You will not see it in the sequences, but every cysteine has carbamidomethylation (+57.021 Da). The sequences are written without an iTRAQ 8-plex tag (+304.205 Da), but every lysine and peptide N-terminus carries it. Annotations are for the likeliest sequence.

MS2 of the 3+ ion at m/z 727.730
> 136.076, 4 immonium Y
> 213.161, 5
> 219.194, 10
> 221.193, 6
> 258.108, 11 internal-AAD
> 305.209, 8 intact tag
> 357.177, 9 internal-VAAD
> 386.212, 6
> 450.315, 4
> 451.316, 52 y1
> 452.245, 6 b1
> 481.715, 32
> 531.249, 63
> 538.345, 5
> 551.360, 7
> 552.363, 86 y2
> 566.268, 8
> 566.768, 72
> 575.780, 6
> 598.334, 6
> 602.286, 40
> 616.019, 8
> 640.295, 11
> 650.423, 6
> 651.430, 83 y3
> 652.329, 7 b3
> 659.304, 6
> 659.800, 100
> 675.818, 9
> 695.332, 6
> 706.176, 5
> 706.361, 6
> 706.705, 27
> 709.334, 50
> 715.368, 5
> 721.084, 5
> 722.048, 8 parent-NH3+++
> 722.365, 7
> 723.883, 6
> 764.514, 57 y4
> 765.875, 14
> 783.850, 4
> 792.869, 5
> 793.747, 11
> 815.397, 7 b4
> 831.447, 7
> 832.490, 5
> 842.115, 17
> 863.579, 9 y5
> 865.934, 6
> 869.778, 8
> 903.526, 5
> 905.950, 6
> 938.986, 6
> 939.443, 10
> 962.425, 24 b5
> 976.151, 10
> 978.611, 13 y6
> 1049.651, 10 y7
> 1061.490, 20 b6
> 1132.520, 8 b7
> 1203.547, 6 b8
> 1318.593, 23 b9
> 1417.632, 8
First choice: M[+15.9949]AEYM[+15.9949]VAADVLVTK (0.99)
Modifications: oxidation on M1 and oxidation on M5
Monoisotopic mass: 2180.1682 Da
Bond coverage: 12 of 13
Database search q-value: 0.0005
Protein match: monogalactosyldiacylglycerol synthase (PHATR_43938, B5Y4U3)
Position in protein: 448-461
Taxon: Phaeodactylum tricornutum
Observed mass: 2180.168 Da
Residues the ladder does not order: A2-E3

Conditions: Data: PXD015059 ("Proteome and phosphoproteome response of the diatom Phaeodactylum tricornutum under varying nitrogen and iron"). Origin (species): Phaeodactylum tricornutum. Sample conditions: material: cells. Digestion enzyme: trypsin. Instrument for these spectra: LTQ Orbitrap Velos.